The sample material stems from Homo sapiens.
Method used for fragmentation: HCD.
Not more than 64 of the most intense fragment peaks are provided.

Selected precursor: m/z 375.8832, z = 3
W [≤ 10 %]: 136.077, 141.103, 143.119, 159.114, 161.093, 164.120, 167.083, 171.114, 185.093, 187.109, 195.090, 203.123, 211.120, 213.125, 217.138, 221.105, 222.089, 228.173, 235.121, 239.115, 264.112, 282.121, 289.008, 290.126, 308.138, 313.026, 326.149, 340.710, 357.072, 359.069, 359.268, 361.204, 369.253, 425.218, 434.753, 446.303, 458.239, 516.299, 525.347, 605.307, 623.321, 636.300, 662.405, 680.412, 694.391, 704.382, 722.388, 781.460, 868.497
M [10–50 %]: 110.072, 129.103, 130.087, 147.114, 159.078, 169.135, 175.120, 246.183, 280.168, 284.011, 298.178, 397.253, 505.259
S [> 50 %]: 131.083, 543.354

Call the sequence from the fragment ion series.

The precursor, m/z 375.8832 with charge state 3+, has neutral mass 1124.628 Da.

y series, reading in from the C-terminus, initial value water plus a proton (19.018):
y1 147.114: +128.096 = K
y2 246.183: +99.069 = V
y3 359.268: +113.085 = L/I
y4 446.303: +87.035 = S
y5 543.354: +97.051 = P
y6 680.412: +137.058 = H
y7 781.460: +101.048 = T
y8 868.497: +87.037 = S
From: last y ion; to: whole peptide (MH+); difference: 257.14 = a mass that would fit E + K, or R + T

Together the steps give [257.14 Da]STHPSLVK, with each open stretch written as its mass. L = Leu or Ile.

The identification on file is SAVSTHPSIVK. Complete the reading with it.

SAV weighs 257.138, for the gap of 257.14.
Its calculated mass is 1124.619 Da, and the precursor gives 1124.628.

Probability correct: 0.99
Identified fragments: 147.11 (y1), 246.18 (y2), 359.27 (y3), 446.30 (y4), 543.35 (y5), 680.41 (y6), 340.71 (y6²⁺), 781.46 (y7), 868.50 (y8), 434.75 (y8²⁺), 159.08 (b2), 129.10 (y1-H2O), 130.09 (y1-NH3), 228.17 (y2-H2O), 525.35 (y5-H2O), 662.41 (y6-H2O), 131.08 (a2), 143.12 (int AV-CO), 159.11 (int VS-CO), 167.08 (int PS-H2O), 171.11 (int AV), 185.09 (int PS), 187.11 (int VS), 211.12 (int TH-CO), 221.11 (int TH-H2O), 235.12 (int HP), 239.12 (int TH), 280.17 (int PSI-H2O), 298.18 (int PSI), 308.14 (int STH-H2O), 326.15 (int STH), 425.22 (int VSTH), 110.07 (imm. H)